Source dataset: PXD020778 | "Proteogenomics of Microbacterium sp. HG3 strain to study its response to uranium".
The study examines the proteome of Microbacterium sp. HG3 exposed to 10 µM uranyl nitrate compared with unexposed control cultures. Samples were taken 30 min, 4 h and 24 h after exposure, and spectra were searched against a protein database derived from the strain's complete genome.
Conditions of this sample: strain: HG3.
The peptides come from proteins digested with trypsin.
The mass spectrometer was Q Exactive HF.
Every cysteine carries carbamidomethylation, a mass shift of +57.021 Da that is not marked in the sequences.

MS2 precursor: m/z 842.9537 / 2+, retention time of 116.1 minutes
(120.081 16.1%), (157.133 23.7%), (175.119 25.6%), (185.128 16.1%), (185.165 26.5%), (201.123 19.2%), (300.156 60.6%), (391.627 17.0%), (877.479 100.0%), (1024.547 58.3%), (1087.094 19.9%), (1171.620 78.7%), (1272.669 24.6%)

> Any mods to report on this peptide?
No, nothing to report.

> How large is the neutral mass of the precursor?
Subtract 1.00728 from the m/z and multiply the result by 2: 1683.893 Da.

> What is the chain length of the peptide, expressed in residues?
It has 14 residues.

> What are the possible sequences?
- ALDLTFFPELYTVR [0.99]

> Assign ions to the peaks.
877.479 is y7, 1171.620 is y9, 300.156 is b3, 1024.547 is y8, 175.119 is y1, 1272.669 is y10, 157.133 is a2, 201.123 is internal TV, 120.081 is imm F, 185.128 is b2

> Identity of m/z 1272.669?
It is y10 at m/z 1272.669: the last 10 residues (TFFPELYTVR), charge 1+.